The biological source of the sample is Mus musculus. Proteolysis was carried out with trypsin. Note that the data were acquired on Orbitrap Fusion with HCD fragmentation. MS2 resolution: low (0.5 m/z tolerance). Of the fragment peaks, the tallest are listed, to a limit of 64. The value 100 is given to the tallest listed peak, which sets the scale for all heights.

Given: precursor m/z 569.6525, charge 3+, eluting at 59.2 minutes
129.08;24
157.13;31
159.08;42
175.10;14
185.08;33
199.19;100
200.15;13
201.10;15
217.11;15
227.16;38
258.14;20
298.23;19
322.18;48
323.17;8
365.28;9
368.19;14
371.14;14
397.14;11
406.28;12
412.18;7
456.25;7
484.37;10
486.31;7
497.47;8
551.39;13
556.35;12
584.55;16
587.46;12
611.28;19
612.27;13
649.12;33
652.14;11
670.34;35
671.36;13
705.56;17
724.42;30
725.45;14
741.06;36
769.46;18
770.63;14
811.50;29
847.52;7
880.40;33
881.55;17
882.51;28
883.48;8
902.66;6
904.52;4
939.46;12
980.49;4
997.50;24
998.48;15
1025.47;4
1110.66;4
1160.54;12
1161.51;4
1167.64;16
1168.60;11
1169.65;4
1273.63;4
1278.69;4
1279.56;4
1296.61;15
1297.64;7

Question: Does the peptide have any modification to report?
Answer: No reportable modification.

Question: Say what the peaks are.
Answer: 412.18: y3+; 556.35: y5+; 670.34: y6+; 769.46: y7+; 882.51: y8+; 997.50: y9+; 1110.66: y10+; 371.14: y10+++; 1167.64: y11+; 584.55: y11++; 1296.61: y12+; 649.12: y12++; 705.56: y13++; 741.06: y14++; 227.16: b2+; 298.23: b3+; 129.08: y1-H2O+; 258.14: y2-NH3+; 980.49: y9-NH3+; 199.19: a2+; 671.36: y6+ isotope; 883.48: y8+ isotope; 998.48: y9+ isotope; 1168.60: y11+ isotope; 1297.64: y12+ isotope

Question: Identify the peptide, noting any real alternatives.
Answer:
* IIAIEGLDLVNGSHQK | confident, 99%